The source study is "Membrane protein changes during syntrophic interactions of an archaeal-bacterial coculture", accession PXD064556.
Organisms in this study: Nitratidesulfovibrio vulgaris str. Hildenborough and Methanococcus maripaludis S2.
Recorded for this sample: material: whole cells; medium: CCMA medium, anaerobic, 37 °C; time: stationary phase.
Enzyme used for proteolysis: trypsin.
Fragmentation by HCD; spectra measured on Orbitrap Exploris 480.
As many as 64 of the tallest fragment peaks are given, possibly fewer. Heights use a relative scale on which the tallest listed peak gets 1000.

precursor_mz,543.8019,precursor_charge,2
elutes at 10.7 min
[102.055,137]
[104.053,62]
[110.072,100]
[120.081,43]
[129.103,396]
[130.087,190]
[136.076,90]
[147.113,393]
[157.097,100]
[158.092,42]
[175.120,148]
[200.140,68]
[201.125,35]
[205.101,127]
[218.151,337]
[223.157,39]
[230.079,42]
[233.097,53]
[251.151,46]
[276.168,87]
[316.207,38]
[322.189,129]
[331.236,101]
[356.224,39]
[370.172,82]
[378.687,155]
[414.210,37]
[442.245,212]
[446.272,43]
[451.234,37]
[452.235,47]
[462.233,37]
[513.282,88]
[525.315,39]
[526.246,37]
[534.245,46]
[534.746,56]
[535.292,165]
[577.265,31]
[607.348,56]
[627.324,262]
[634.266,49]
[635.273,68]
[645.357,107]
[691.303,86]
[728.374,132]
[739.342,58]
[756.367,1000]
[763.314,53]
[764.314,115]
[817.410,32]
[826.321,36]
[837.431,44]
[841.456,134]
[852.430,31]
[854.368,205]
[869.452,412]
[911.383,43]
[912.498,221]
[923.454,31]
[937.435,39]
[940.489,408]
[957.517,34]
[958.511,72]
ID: RIGDANELAK, probability 0.99
Molecular formula: C45H79N15O16
Theoretical neutral mass: 1085.5829 Da
Mass error: +5.8 ppm
Intensity explained: 68%
Backbone bonds with an ion: 7 of 9
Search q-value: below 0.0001
Species: Nitratidesulfovibrio vulgaris
Measured neutral mass: 1085.589 Da
Fragment matches: 102.055 imm. E | 129.103 y1-H2O+ | 130.087 y1-NH3+ | 147.113 y1+ | 200.140 y2-H2O+ | 201.125 y2-NH3+ | 218.151 y2+ | 331.236 y3+ | 370.172 b7-NH3++ | 378.687 b7++ | 442.245 b4+ | 462.233 b9-NH3++ | 513.282 b5+ | 535.292 parent-NH3++ | 627.324 b6+ | 645.357 y6+ | 728.374 a7+ | 739.342 b7-NH3+ | 756.367 b7+ | 817.410 y8+ | 841.456 a8+ | 852.430 b8-NH3+ | 869.452 b8+ | 912.498 a9+ | 923.454 b9-NH3+ | 940.489 b9+